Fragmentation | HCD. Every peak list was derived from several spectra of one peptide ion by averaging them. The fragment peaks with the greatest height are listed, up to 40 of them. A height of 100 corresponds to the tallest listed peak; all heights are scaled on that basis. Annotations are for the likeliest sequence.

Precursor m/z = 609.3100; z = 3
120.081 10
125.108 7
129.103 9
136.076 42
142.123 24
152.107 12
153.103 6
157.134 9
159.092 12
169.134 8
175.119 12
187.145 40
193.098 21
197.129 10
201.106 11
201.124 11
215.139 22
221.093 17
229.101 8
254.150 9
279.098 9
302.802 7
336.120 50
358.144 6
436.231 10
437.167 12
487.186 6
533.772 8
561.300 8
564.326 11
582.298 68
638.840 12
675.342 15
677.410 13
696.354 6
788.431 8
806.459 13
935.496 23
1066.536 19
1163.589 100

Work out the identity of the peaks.
175.12 [y1]; 436.23 [y3]; 564.33 [y4]; 677.41 [y5]; 806.46 [y6]; 935.50 [y7]; 1066.54 [y8]; 533.77 [y8 2+]; 1163.59 [y9]; 582.30 [y9 2+]; 638.84 [y10 2+]; 696.35 [y11 2+]; 215.14 [b2]; 197.13 [b2-H2O]; 254.15 [b3-H2O]; 187.15 [a2]; 193.10 [int. GY-CO]; 201.11 [int. PM-CO]; 221.09 [int. GY]; 229.10 [int. PM]; 279.10 [int. YD]; 336.12 [int. GYD]; 358.14 [int. PME]; 437.17 [int. TGYD]; 487.19 [int. PMEE]; 120.08 [imm F]; 136.08 [imm Y]

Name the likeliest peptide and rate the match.
#1 LTGYDLPMEELKNFR - 99%

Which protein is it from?
Transketolase 1 (tktA, P27302), residues 77 to 91.